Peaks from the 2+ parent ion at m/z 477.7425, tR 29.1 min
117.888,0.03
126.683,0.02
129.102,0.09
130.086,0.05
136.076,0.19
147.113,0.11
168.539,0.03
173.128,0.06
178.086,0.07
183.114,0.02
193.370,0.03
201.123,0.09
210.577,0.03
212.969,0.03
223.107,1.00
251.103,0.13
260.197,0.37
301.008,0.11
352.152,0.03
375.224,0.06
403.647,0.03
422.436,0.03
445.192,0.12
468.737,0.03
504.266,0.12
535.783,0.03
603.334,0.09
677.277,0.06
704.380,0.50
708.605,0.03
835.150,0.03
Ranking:
  SYTVEDIK, 99%
Theoretical neutral mass: 953.4706 Da | Bonds covered: 6 of 7 | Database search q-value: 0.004 | Measured neutral mass: 953.470 Da | Order not fixed by the main ion series: S1-Y2
Fragment ions: y1-H2O 129.102 | y1-NH3 130.086 | imm. Y 136.076 | y1 147.113 | int. TV-CO 173.128 | int. TV-H2O 183.114 | int. TV 201.123 | a2 223.107 | b2 251.103 | y2 260.197 | b3 352.152 | y3 375.224 | int. TVED 445.192 | precursor-H2O^2 468.737 | y4 504.266 | y5 603.334 | b6-H2O 677.277 | y6 704.380

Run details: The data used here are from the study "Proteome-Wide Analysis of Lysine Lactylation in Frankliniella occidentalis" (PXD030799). Source species: Frankliniella sp. BIOUG14947-G11. Survey of lysine lactylation across the proteome of the western flower thrips, a vector of plant viruses. Whole thrips proteins were digested and lactylated peptides were enriched with an anti-lactyllysine antibody; there are no experimental groups. Sample details: material: whole insect; extract: anti-lactyllysine immunoaffinity enrichment. Cleavage enzyme: trypsin. Data were collected with HCD fragmentation on Q Exactive HF.